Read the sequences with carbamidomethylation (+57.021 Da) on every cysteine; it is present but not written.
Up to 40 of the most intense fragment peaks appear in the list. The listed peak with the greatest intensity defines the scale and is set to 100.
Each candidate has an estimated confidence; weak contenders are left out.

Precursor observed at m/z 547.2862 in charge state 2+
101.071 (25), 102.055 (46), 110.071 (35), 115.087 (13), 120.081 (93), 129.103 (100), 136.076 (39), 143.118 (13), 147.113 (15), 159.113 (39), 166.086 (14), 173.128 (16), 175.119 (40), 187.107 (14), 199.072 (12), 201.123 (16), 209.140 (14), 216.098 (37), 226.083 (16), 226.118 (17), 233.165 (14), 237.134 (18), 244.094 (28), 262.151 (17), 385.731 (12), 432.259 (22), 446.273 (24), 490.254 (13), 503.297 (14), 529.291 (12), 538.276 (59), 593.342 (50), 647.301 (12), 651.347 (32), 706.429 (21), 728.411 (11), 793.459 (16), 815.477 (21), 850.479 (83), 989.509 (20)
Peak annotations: 175.119 y1+ | 262.151 y2+ | 446.273 y4+ | 593.342 y5+ | 706.429 y6+ | 793.459 y7+ | 850.479 y8+ | 244.094 b2+ | 226.083 b2-H2O+ | 216.098 a2+ | 538.276 p-H2O++ | 173.128 int SI-CO | 201.123 int SI | 102.055 E immonium | 120.081 F immonium
Candidates: {"NEGSIFAISR": 0.99}
Elemental formula: C47H76N14O16
Calculated monoisotopic mass: 1092.5564 Da
Precursor error: +1.3 ppm
Share of listed intensity explained: 51%
Specificity: one end was not made by the enzyme
Order taken from the database: N1-E2, A7-I8

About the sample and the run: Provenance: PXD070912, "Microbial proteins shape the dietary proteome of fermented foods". Recorded for this sample: material: tempeh; extract: SDS lysate, S-Trap tryptic peptides. Digest: trypsin. Instrument = Orbitrap Exploris 480; fragmentation = HCD.